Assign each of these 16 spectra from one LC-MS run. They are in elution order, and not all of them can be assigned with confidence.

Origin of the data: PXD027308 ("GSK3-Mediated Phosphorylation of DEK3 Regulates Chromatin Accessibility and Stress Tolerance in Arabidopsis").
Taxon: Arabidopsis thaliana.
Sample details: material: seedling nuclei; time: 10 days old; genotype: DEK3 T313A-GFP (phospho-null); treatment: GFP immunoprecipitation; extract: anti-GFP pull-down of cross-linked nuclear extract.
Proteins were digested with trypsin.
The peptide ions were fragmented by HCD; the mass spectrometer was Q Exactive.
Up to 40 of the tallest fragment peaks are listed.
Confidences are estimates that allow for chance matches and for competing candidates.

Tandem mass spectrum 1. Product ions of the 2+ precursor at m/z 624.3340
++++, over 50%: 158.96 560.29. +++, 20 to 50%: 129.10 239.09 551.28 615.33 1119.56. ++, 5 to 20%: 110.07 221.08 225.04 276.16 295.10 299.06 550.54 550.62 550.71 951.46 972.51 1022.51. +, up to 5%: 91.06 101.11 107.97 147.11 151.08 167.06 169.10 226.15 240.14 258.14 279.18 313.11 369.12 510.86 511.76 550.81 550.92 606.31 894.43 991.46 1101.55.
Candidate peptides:
#1 KPAAEKPVEEK with a sodium ion in place of a proton (+21.982 Da); the site is not settled, 0.90
Peak annotations: 101.11 a1, 129.10 y1-H2O, 147.11 y1, 169.10 int PA, 226.15 b2, 240.14 int PAA, 258.14 y2-H2O, 276.16 y2, 279.18 b3-H2O, 511.76 y9^2, 551.28 b10^2, 560.29 y10^2, 615.33 parent-H2O^2, 951.46 y8, 972.51 b9, 1022.51 y9, 1101.55 b10, 1119.56 y10

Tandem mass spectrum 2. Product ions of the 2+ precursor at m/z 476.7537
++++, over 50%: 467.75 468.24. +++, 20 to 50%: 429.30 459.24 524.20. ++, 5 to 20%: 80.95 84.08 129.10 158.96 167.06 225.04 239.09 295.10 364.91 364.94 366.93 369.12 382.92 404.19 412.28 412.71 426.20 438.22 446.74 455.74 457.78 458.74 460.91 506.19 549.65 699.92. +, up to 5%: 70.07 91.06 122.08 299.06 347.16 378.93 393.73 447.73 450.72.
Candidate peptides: unknown

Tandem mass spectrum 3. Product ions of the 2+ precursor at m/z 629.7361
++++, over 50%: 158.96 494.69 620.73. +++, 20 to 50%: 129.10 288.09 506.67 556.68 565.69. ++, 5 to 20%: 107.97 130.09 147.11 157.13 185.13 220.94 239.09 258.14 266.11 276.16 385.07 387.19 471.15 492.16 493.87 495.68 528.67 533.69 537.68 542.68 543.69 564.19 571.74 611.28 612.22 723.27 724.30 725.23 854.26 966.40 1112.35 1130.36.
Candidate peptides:
#1 LADEEEEEEK, carrying a calcium ion in place of two protons (+37.947 Da) at an undetermined site, 0.90
Peak annotations: 129.10 y1-H2O, 130.09 y1-NH3, 147.11 y1, 157.13 a2, 185.13 b2, 258.14 y2-H2O, 276.16 y2, 387.19 y3-H2O, 528.67 y8-H2O^2, 537.68 y8^2, 564.19 y9-H2O^2, 620.73 parent-H2O^2, 725.23 b6, 854.26 b7, 1112.35 b9

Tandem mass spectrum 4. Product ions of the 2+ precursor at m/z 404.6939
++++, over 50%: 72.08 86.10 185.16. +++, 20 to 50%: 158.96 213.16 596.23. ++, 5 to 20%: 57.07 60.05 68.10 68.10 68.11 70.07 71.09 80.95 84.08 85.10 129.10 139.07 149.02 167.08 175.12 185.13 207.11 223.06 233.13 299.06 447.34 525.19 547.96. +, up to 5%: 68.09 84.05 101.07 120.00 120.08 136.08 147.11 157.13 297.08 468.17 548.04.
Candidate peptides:
#1 VLAGGSC[+45.9877]R, 0.65
Peak annotations: 60.05 imm S, 72.08 imm V, 86.10 imm L/I, 157.13 int LA-CO, 175.12 y1, 185.13 int LA, 185.16 a2, 213.16 b2, 468.17 y4, 525.19 y5, 596.23 y6

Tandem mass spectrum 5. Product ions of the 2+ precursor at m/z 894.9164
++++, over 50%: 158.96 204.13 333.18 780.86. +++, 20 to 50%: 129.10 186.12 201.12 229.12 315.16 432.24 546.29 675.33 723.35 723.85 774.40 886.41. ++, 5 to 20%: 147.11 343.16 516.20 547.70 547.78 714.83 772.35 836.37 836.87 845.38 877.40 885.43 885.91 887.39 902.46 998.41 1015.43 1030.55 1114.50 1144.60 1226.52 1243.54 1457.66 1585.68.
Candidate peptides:
#1 VEN[Deamidated]GDENKQVENVEGK, 0.85
Peak annotations: 129.10 y1-H2O, 147.11 y1, 186.12 y2-H2O, 201.12 a2, 204.13 y2, 229.12 b2, 315.16 y3-H2O, 333.18 y3, 343.16 int VEN, 432.24 y4, 516.20 b5, 546.29 y5, 675.33 y6, 714.83 y13-NH3^2, 723.35 y13^2, 723.85 y13^2+i, 772.35 y14-NH3^2, 774.40 y7, 780.86 y14^2, 836.37 y15-H2O^2, 836.87 y15-NH3^2, 845.38 y15^2, 885.43 y8-NH3, 885.91 parent-H2O^2, 886.41 parent-NH3^2, 902.46 y8, 998.41 b9-NH3, 1015.43 b9, 1030.55 y9, 1114.50 b10, 1144.60 y10, 1226.52 b11-NH3, 1243.54 b11, 1585.68 b14

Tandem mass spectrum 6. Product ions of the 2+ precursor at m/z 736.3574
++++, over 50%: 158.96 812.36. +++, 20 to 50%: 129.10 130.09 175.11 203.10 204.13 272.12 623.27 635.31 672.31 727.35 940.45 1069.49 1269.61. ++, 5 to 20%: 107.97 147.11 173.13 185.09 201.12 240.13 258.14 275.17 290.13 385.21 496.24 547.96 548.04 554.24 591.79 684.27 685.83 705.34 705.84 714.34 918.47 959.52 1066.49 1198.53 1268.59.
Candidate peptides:
#1 TTSLEKPSEAMAGK with a sodium ion in place of a proton (+21.982 Da) (unlocalised), 0.90
Peak annotations: 129.10 y1-H2O, 130.09 y1-NH3, 147.11 y1, 173.13 int SL-CO, 175.11 a2, 185.09 b2-H2O, 201.12 int SL, 203.10 b2, 204.13 y2, 258.14 y3-NH3, 272.12 b3-H2O, 275.17 y3, 290.13 b3, 385.21 b4-H2O, 591.79 y11^2, 635.31 y12^2, 685.83 y13^2, 727.35 parent-H2O^2, 812.36 y8, 940.45 y9, 1066.49 b10, 1069.49 y10, 1268.59 b12, 1269.61 y12

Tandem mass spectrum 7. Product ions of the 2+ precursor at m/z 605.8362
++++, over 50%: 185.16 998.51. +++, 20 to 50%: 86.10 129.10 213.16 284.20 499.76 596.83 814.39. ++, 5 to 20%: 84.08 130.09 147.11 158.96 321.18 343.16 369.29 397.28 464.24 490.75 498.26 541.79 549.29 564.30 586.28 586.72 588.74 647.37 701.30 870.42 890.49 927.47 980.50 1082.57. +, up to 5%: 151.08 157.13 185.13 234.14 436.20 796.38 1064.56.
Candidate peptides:
#1 LVALIDKDSSK with a sodium ion in place of a proton (+21.982 Da) (unlocalised), 0.90
Peak annotations: 84.08 imm K-NH3, 86.10 imm L/I, 129.10 y1-H2O, 130.09 y1-NH3, 147.11 y1, 157.13 int AL-CO, 185.13 int AL, 185.16 a2, 213.16 b2, 234.14 y2, 284.20 b3, 321.18 y3, 369.29 a4, 397.28 b4, 436.20 y4, 464.24 y8^2, 490.75 y9-H2O^2, 499.76 y9^2, 549.29 y10^2, 564.30 y5, 596.83 parent-H2O^2, 647.37 b6, 701.30 y6, 796.38 y7-H2O, 814.39 y7, 890.49 b8, 927.47 y8, 980.50 y9-H2O, 998.51 y9, 1064.56 b10

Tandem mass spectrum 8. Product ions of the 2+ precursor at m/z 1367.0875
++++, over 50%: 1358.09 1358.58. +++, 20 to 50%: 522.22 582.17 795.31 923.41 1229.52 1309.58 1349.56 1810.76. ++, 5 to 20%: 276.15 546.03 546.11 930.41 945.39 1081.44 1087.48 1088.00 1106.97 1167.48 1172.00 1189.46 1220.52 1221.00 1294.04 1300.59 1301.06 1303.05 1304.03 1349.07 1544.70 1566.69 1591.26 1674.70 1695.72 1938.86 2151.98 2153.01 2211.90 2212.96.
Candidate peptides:
#1 DGNTGDIKEEGTLVDEDKGTDMDEK plus a sodium ion in place of a proton (+21.982 Da), site not determined, 0.40
Peak annotations: 276.15 y2, 522.22 y4, 582.17 b6, 795.31 y7, 923.41 y8, 1081.44 b10, 1167.48 y10, 1172.00 b22^2, 1221.00 b23-NH3^2, 1229.52 b23^2, 1294.04 b24^2, 1358.09 parent-H2O^2, 1358.58 parent-NH3^2, 1566.69 b15, 1695.72 b16, 1810.76 b17, 1938.86 b18, 2151.98 y19

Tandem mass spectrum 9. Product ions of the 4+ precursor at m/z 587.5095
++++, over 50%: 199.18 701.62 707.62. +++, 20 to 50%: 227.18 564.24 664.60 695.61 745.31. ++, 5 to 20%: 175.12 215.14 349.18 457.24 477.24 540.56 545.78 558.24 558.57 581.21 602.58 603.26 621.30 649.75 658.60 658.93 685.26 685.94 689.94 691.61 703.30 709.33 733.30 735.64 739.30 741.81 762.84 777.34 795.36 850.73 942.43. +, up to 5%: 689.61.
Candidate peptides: no confident match

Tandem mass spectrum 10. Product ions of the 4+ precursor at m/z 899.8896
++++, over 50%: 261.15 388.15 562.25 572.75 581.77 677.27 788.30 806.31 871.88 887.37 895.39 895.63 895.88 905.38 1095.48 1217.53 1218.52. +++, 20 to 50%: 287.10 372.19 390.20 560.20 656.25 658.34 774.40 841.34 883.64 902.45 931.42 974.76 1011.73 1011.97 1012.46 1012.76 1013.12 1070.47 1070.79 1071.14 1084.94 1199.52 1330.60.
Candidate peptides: unassigned

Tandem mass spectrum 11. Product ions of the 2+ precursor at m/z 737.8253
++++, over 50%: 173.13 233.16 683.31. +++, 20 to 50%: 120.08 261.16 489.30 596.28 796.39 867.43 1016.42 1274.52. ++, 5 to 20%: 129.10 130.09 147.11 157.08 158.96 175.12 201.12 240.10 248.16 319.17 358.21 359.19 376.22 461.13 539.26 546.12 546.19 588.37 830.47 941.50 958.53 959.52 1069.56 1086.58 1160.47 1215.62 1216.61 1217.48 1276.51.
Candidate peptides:
#1 SIGGGSC[+45.9877]AISGGYGSR, 0.90
Peak annotations: 173.13 a2, 175.12 y1, 201.12 b2, 319.17 y3, 539.26 y5, 596.28 y6, 683.31 y7, 796.39 y8, 867.43 y9, 1016.42 y10, 1160.47 y12, 1274.52 y14

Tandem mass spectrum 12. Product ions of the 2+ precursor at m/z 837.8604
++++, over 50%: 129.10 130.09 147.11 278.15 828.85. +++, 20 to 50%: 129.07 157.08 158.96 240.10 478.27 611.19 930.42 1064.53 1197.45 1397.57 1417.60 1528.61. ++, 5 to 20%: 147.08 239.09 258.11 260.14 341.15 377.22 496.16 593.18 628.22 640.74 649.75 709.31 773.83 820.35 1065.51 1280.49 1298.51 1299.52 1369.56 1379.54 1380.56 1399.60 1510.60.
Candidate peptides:
#1 EQTDDGVSVEDTVMK and a sodium ion in place of a proton (+21.982 Da), position not fixed by the fragments, 0.90
Peak annotations: 129.10 y1-H2O, 130.09 y1-NH3, 147.11 y1, 240.10 b2-H2O, 258.11 b2, 260.14 y2-H2O, 278.15 y2, 341.15 b3-H2O, 377.22 y3, 478.27 y4, 496.16 b4, 593.18 b5-H2O, 611.19 b5, 709.31 y13^2, 828.85 parent-H2O^2, 1064.53 y10, 1197.45 b11, 1280.49 b12-H2O, 1369.56 a13, 1397.57 b13, 1399.60 y13-H2O, 1417.60 y13, 1510.60 b14-H2O, 1528.61 b14

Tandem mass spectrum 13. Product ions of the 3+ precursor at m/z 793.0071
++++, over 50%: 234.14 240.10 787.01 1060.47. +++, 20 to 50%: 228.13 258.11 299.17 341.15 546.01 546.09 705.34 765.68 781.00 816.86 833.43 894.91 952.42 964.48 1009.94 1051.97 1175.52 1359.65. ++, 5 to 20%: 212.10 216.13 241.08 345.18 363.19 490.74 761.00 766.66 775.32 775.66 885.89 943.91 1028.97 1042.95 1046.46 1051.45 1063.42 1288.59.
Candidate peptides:
#1 EQTDDGVSVEDTVMKENVESK + a calcium ion in place of two protons (+37.947 Da) (site open), 0.90
Peak annotations: 216.13 y2-H2O, 234.14 y2, 240.10 b2-H2O, 241.08 b2-NH3, 258.11 b2, 341.15 b3-H2O, 345.18 y3-H2O, 363.19 y3, 705.34 y6, 787.01 parent-H2O^3, 816.86 y14^2, 833.43 y7, 885.89 y16-H2O^2, 894.91 y16^2, 943.91 y17-NH3^2, 952.42 y17^2, 964.48 y8, 1009.94 y18^2, 1051.45 y19-H2O^2, 1060.47 y19^2, 1063.42 b19-H2O^2

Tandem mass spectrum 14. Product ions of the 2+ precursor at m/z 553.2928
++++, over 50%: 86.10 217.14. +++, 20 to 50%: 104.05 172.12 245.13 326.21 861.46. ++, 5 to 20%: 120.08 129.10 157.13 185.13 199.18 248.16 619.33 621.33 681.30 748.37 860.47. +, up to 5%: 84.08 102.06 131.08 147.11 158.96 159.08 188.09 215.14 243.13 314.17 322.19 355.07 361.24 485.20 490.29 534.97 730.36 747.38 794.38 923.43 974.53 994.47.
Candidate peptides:
#1 MIIQ[Deamidated]EELTK, 0.99
Peak annotations: 84.08 imm K-NH3, 86.10 imm L/I, 102.06 imm E, 104.05 imm M, 129.10 y1-H2O, 147.11 y1, 215.14 int LT, 217.14 a2, 243.13 int IQ[Deamidated], 245.13 b2, 248.16 y2, 361.24 y3, 490.29 y4, 619.33 y5, 730.36 y6-H2O, 748.37 y6, 861.46 y7, 974.53 y8

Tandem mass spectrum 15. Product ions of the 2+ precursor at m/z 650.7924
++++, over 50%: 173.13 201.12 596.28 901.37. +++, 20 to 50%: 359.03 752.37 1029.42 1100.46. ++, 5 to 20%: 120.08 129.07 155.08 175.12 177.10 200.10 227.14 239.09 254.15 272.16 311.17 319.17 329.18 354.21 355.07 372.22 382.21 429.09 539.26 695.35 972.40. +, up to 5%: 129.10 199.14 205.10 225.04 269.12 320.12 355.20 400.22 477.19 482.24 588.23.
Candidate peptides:
#1 SLAGAC[+45.9877]GVGGYGSR, 0.90
Peak annotations: 129.07 int AG, 173.13 a2, 175.12 y1, 200.10 int AGA, 201.12 b2, 254.15 b3-H2O, 272.16 b3, 311.17 b4-H2O, 319.17 y3, 329.18 b4, 372.22 a5, 382.21 b5-H2O, 400.22 b5, 482.24 y4, 539.26 y5, 588.23 b7-H2O, 596.28 y6, 695.35 y7, 752.37 y8, 901.37 y9, 972.40 y10, 1029.42 y11, 1100.46 y12

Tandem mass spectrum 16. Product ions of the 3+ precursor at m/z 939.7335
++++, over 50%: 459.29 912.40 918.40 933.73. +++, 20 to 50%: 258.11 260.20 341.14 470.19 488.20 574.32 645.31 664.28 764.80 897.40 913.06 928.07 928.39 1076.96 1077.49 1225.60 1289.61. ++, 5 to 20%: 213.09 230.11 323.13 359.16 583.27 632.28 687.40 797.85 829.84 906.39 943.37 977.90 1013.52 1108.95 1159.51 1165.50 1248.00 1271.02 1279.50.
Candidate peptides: none found